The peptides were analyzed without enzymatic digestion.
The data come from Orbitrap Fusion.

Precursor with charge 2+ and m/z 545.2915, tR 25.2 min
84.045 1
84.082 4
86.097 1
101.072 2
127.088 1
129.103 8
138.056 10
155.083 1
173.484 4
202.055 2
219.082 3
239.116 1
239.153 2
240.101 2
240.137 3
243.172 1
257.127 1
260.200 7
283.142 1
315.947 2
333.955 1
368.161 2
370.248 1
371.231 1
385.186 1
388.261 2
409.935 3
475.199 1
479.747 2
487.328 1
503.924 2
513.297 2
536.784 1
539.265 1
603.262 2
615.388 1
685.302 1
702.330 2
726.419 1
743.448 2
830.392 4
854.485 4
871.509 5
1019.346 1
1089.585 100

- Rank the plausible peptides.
  AM(ox)QQQVQKL
Confidence: very strong, 99%

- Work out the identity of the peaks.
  [(260.200, "y2+ +KL"), (388.261, "y3+ +Q"), (487.328, "y4+ +V"), (615.388, "y5+ +Q"), (743.448, "y6+ +Q"), (871.509, "y7+ +Q"), (219.082, "b2+ +AM(ox)"), (475.199, "b4+ +QQ"), (603.262, "b5+ +Q"), (702.330, "b6+ +V"), (830.392, "b7+ +Q"), (479.747, "b8++ +K"), (243.172, "y2-NH3+"), (370.248, "y3-H2O+"), (371.231, "y3-NH3+"), (726.419, "y6-NH3+"), (854.485, "y7-NH3+"), (155.083, "b2-CH4SO+"), (283.142, "b3-CH4SO+"), (539.265, "b5-CH4SO+"), (685.302, "b6-NH3+"), (513.297, "precursor-CH4SO++"), (536.784, "precursor-NH3++"), (1089.585, "precursor+"), (385.186, "internal QQQ"), (84.045, "imm Q-NH3"), (84.082, "imm K-NH3"), (86.097, "imm L/I"), (101.072, "imm Q")]

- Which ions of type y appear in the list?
  y2, y3, y4, y5, y6 and y7.

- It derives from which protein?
  Hsp70-binding protein 1 (HSPBP1, Q9NZL4), residues 238 to 246.

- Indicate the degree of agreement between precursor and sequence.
  The m/z calculates to 545.2897, so the error is +3.3 ppm.

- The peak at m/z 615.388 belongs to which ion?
  The peak at m/z 615.388 comes from y5+, that is, the last 5 residues (QVQKL), charge 1+.